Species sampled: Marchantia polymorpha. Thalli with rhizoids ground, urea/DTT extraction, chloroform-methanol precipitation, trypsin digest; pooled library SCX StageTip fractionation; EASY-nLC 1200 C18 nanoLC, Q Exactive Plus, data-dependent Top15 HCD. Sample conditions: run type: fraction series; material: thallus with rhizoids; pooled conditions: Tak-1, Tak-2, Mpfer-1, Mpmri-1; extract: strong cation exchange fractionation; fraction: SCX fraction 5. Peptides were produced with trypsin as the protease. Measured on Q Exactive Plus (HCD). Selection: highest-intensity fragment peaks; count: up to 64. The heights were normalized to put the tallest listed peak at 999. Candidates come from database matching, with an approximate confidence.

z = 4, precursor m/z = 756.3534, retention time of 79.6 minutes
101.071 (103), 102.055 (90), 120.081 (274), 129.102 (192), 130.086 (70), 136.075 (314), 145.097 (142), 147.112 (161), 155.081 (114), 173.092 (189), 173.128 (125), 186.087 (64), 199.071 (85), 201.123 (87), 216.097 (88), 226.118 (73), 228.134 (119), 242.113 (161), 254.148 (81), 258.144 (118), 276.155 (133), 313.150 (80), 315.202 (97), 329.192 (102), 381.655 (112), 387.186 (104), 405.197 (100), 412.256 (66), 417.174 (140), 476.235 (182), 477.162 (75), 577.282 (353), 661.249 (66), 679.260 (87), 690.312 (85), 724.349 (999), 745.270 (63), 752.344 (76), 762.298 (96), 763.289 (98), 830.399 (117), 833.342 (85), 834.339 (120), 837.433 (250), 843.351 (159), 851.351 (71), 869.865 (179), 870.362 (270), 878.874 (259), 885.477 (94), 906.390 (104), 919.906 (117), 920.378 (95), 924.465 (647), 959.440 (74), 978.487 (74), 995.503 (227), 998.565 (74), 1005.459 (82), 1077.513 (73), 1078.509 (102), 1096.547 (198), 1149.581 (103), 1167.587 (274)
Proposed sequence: QSYDGQTASEGGFDKNAVATASIFTAEEK
Match probability: 99%
Formula: C129H196N34O50
Share of listed intensity explained: 77%
Bond coverage: 17 of 28
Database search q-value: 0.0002
Labelled peaks:
mz,ion
147.112,y1
276.155,y2
405.197,y3
476.235,y4
577.282,y5
724.349,y6
837.433,y7
924.465,y8
995.503,y9
1096.547,y10
1167.587,y11
978.487,y19^2+
216.097,b2
679.260,b6
851.351,b8
843.351,b16^2+
878.874,b17^2+
129.102,y1-H2O
130.086,y1-NH3
258.144,y2-H2O
387.186,y3-H2O
1149.581,y11-H2O
1077.513,y21-H2O^2+
199.071,b2-NH3
477.162,b4-NH3
762.298,b7-H2O
763.289,b7-NH3
833.342,b8-H2O
920.378,b9-H2O
869.865,b17-H2O^2+
870.362,b17-NH3^2+
101.071,a1
145.097,int. TA-CO
155.081,int. TA-H2O
173.092,int. TA
173.128,int. SI-CO
186.087,int. GQ
201.123,int. SI
102.055,immonium E
120.081,immonium F
136.075,immonium Y